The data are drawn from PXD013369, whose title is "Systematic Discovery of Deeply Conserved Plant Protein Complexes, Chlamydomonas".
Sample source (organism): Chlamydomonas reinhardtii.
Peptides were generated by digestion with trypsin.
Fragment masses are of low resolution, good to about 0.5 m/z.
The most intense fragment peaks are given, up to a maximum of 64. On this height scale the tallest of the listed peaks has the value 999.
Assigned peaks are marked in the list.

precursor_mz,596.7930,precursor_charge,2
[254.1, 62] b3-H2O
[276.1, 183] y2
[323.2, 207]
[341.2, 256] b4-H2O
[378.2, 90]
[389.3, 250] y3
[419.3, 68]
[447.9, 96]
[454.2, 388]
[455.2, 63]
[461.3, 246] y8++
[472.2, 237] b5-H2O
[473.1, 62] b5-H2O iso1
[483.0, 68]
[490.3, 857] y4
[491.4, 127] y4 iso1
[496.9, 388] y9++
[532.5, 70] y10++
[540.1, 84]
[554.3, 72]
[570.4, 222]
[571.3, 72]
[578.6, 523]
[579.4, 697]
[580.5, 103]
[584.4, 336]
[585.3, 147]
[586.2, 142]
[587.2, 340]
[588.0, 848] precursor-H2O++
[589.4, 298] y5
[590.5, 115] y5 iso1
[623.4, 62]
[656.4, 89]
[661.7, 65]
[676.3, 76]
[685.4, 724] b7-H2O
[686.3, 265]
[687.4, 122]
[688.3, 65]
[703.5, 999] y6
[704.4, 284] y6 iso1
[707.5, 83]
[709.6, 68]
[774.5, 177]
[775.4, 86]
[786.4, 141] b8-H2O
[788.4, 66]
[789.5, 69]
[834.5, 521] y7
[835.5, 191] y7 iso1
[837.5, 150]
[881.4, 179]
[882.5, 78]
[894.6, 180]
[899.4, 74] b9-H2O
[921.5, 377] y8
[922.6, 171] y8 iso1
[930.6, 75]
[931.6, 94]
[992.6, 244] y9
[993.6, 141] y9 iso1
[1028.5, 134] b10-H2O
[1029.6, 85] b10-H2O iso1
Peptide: EAASMNVTLEK
ID confidence: high, 99%
Share of listed intensity explained: 58%; Bond coverage: 9 of 10; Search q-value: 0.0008; Observed mass: 1191.571 Da